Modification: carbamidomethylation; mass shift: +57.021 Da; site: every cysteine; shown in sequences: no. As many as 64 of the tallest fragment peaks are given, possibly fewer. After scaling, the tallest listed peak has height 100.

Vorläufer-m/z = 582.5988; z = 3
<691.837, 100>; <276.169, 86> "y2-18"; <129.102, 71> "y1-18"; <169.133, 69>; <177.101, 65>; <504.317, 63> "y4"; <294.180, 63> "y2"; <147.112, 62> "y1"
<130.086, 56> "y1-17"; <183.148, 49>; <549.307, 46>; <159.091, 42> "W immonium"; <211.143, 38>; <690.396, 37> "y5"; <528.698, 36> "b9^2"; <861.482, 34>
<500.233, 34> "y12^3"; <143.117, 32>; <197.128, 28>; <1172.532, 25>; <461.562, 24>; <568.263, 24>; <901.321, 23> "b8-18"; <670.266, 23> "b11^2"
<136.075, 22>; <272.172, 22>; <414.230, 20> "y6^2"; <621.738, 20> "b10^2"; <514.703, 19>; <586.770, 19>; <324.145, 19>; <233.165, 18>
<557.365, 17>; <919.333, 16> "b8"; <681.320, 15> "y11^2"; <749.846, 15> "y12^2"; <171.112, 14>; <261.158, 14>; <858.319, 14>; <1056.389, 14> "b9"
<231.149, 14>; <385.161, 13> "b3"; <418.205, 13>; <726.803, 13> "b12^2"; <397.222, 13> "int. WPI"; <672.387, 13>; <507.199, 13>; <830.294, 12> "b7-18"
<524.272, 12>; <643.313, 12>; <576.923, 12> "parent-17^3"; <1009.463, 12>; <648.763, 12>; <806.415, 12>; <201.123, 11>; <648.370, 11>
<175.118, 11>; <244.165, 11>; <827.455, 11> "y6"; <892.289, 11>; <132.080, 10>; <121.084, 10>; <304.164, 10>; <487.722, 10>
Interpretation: (+43.01)-GFHCESSAHWPIFK (prob. 0.99)
Elemental formula: C80H108N22O21S; Precursor mass error: -2.0 ppm; Matched intensity: 46%; Taxon: Homo sapiens; Measured neutral mass: 1744.775 Da; Order not fixed by the main ion series: G1-F2, C4-A8

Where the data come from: The specimen is from Homo sapiens. Conditions of this sample: material: glioblastoma cell line cells. Ions fragmented via HCD.